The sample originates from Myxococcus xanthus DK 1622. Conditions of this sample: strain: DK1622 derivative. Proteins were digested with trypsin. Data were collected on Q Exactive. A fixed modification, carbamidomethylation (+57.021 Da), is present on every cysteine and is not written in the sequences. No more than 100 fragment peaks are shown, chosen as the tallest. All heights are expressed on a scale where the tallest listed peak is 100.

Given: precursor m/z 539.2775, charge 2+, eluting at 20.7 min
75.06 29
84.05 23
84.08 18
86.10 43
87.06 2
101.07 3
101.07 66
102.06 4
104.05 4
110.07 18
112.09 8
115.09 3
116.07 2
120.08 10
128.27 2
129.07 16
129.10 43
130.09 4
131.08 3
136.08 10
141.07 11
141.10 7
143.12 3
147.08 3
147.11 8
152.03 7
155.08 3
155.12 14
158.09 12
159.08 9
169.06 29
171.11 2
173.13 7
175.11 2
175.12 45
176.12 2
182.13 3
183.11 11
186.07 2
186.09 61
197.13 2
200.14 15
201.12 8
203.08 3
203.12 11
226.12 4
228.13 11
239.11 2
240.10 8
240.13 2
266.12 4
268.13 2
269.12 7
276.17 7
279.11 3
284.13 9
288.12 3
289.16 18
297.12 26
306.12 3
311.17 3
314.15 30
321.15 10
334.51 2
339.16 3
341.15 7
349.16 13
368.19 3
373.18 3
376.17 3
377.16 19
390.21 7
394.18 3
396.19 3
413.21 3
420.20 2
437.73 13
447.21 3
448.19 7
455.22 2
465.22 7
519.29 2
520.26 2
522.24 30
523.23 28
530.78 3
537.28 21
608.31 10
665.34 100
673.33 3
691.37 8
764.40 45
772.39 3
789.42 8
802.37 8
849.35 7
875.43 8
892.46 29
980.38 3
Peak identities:
ion	m/z
y1	175.12
y2	276.17
y3	390.21
y4	537.28
y5	608.31
y6	665.34
y7	764.40
y8	892.46
b2	186.09
b3	314.15
b4	413.21
y3-17	373.18
y4-17	520.26
y8-17	875.43
y8-18(2+)	437.73
b2-17	169.06
b3-17	297.12
b4-17	396.19
a2	158.09
internal GA	129.07
internal QV-28	200.14
internal QV	228.13
immonium Q-17	84.05
immonium N	87.06
immonium Q	101.07
immonium R-17	112.09
immonium F	120.08
Call: GQQVGAFNTR 99%
Elemental formula: C45H72N16O15
Monoisotopic mass: 1076.5363 Da
Precursor mass error: +3.8 ppm
Bond coverage: 8 of 9
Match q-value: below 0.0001
From protein: Nicotinamidase (MXAN_5574, Q1D0W0)
Organism: Myxococcus xanthus
Residues the ladder does not order: G1-Q2